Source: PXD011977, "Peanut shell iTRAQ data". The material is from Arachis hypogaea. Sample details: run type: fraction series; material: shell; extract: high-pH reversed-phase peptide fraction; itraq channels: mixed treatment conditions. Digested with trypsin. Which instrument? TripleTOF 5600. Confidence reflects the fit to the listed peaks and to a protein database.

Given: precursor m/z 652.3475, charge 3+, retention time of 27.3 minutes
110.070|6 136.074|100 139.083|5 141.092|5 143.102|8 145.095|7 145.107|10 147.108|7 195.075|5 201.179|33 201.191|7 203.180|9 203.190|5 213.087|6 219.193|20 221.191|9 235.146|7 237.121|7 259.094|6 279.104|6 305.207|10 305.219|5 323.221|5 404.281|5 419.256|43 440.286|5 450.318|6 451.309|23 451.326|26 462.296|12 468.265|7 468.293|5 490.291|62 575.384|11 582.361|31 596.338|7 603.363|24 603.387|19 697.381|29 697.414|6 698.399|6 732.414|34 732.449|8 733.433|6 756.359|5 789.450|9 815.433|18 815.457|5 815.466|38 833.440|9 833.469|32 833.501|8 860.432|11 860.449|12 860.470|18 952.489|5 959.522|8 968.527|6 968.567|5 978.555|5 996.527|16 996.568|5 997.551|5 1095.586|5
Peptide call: [+304.2054]-NALETYVYN[+0.9840]MK[+304.2054]
How sure: firm, 99%
Modifications: an iTRAQ 8-plex tag on the N-terminus, deamidation on N9 and an iTRAQ 8-plex tag on K11
Formula: C74[13C]14H139N19[15N]2O26S
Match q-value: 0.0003
Observed mass: 1954.021 Da
Marked peaks: {"y1 +K[+304.2054]": 451.326, "y2 +M": 582.361, "y3 +N[+0.9840]": 697.381, "y4 +Y": 860.449, "y5 +V": 959.522, "b1 +[+304.2054]-N": 419.256, "b2 +A": 490.291, "b3 +L": 603.387, "b4 +E": 732.414, "b5 +T": 833.469, "b6 +Y": 996.527, "b7 +V": 1095.586, "b5-18": 815.457, "a2": 462.296, "a3": 575.384, "imm(Y)": 136.074}